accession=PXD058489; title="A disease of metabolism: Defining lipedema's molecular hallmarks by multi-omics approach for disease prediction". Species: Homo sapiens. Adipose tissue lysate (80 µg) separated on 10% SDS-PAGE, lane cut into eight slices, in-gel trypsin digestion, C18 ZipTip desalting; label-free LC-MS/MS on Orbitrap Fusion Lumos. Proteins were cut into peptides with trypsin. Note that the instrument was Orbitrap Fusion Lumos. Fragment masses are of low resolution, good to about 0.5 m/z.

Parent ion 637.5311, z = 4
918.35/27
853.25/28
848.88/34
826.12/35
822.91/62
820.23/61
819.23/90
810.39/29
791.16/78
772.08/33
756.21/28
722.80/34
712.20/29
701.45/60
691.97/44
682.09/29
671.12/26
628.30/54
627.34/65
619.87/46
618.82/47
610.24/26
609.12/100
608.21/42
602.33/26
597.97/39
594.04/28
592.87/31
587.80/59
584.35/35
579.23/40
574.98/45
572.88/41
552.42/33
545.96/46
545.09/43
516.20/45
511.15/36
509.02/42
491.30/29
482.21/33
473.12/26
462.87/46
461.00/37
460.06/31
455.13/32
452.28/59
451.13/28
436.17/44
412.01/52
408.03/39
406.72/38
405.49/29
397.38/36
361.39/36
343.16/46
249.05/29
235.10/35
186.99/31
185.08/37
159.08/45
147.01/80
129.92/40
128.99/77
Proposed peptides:
  RQENPGHPGGAGGGEQDFM[+15.9949]SDLM[+15.9949]K	probable
Monoisotopic mass: 2546.0914 Da | Explained intensity: 25% | From protein: Amyloid beta A4 precursor protein-binding family B member 1-interacting protein (APBB1IP, Q7Z5R6) | Protein's organism: Homo sapiens | Order taken from the database: R1-E3, N4-G6, P8-G13, G14-E15, Q16-D17, S20-M23
Fragment assignments:
918.35/27 ?
853.25/28 ?
848.88/34 ?
826.12/35 ?
822.91/62 b17 2+
820.23/61 b7 13C
819.23/90 b7
810.39/29 ?
791.16/78 ?
772.08/33 ?
756.21/28 y6
722.80/34 ?
712.20/29 y21 3+
701.45/60 b15 2+
691.97/44 ?
682.09/29 b6
671.12/26 ?
628.30/54 ?
627.34/65 ?
619.87/46 ?
618.82/47 ?
610.24/26 y5 13C
609.12/100 y5
608.21/42 b13 2+
602.33/26 ?
597.97/39 ?
594.04/28 ?
592.87/31 ?
587.80/59 ?
584.35/35 ?
579.23/40 ?
574.98/45 ?
572.88/41 ?
552.42/33 ?
545.96/46 ?
545.09/43 ?
516.20/45 ?
511.15/36 ?
509.02/42 ?
491.30/29 ?
482.21/33 ?
473.12/26 ?
462.87/46 ?
461.00/37 ?
460.06/31 ?
455.13/32 ?
452.28/59 ?
451.13/28 ?
436.17/44 ?
412.01/52 ?
408.03/39 ?
406.72/38 ?
405.49/29 ?
397.38/36 ?
361.39/36 ?
343.16/46 ?
249.05/29 ?
235.10/35 ?
186.99/31 ?
185.08/37 ?
159.08/45 ?
147.01/80 y1
129.92/40 ?
128.99/77 a1 or y1-H2O